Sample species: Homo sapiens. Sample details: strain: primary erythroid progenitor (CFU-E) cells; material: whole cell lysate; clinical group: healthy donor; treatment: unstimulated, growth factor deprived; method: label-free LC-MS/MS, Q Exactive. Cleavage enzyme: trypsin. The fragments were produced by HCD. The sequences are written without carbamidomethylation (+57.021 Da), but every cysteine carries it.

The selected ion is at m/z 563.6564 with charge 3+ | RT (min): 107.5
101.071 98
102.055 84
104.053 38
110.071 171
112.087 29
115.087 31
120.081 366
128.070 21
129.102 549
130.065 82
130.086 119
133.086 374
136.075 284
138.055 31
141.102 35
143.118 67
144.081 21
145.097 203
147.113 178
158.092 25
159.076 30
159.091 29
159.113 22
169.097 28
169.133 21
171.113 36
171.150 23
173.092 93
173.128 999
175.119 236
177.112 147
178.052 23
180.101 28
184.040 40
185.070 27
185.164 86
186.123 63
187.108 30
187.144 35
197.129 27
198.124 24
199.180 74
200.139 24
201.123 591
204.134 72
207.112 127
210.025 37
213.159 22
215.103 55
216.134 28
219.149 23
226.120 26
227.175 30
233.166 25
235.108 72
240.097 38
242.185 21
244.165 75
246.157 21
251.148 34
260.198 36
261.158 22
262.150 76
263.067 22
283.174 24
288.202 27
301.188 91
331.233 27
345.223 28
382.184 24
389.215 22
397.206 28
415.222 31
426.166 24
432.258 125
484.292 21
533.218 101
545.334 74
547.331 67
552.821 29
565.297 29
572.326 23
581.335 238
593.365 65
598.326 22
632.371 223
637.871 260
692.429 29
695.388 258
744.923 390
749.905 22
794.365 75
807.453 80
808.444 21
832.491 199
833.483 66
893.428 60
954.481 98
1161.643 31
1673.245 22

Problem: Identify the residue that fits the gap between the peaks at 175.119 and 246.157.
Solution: Observed difference: 71.038. Matching residue: alanine (A). Residue mass: 71.037.

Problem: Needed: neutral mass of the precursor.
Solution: From (m/z − 1.00728) × 3 we get 1687.947 Da.

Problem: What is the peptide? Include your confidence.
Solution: SLVN(deam)LGGSKSISISVAR
Confidence: 0.99

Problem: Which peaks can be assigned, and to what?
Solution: y1 at 175.119, y2 at 246.157, y3 at 345.223, y4 at 432.258, y5 at 545.334, y6 at 632.371, y8 at 832.491, y11++ at 552.821, y12 at 1161.643, y12++ at 581.335, y13++ at 637.871, y14++ at 695.388, y15++ at 744.923, b2 at 201.123, b4 at 415.222, y1-NH3 at 158.092, y12-H2O++ at 572.326, b4-H2O at 397.206, a2 at 173.128, int LG-CO at 143.118, int SV-CO at 159.113, int SV-H2O at 169.097, int LG at 171.113, int LV-CO at 185.164, int SV at 187.108, int SK-H2O at 198.124, int LV at 213.159, int VN(deam) at 215.103, int SK at 216.134, immonium R-NH3 at 112.087

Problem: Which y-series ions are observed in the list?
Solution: y1, y2, y3, y4, y5, y6, y8, y11, y12, y13, y14 and y15.

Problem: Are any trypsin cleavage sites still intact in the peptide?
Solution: 1 skipped, after K9.

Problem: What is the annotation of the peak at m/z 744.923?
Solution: Ion: y15++. m/z: 744.923. Corresponds to the last 15 residues (VNLGGSKSISISVAR), charge 2+.

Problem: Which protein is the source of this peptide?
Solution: Keratin, type II cytoskeletal 1 (KRT1, P04264), residues 66 to 82.